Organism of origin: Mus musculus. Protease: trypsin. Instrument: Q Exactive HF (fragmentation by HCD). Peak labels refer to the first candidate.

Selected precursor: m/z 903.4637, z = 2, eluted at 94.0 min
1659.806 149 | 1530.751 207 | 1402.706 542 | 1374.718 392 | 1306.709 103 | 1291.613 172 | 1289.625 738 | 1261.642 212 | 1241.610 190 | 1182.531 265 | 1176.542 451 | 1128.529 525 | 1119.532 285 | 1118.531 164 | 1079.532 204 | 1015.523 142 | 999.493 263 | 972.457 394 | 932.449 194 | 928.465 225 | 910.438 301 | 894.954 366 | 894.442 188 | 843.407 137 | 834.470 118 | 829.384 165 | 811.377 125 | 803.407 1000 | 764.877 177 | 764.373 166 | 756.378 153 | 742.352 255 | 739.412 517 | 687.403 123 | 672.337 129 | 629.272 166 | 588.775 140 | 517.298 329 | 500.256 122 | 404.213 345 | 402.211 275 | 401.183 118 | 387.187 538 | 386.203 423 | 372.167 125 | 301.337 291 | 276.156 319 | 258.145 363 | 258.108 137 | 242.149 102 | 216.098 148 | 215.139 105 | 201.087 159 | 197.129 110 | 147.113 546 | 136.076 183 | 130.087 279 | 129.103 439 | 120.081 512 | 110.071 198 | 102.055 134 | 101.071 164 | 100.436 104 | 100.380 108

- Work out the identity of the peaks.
  147.113: y1, 276.156: y2, 404.213: y3, 517.298: y4, 687.403: y6, 834.470: y7, 756.378: b6, 843.407: b7, 972.457: b8, 1119.532: b9, 1176.542: b10, 588.775: b10²⁺, 1289.625: b11, 1402.706: b12, 1659.806: b14, 129.103: y1-H2O, 130.087: y1-NH3, 258.145: y2-H2O, 386.203: y3-H2O, 387.187: y3-NH3, 1374.718: a12, 894.954: p-NH3²⁺, 242.149: internal IQ, 258.108: internal QE, 101.071: immonium Q, 102.055: immonium E, 120.081: immonium F

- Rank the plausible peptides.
  [-17.0265]-QFNRNLSEFGLIQEK [99%]
Probably co-isolated: AYHEQLSVAEITNACFEPANQM[+15.9949]VK (3+), giving 372.167: b3, 629.272: b5, 742.352: b6, 803.407: y7, 829.384: b7, 932.449: y8, 999.493: b9, 1128.529: b10, 1182.531: y10, 1241.610: b11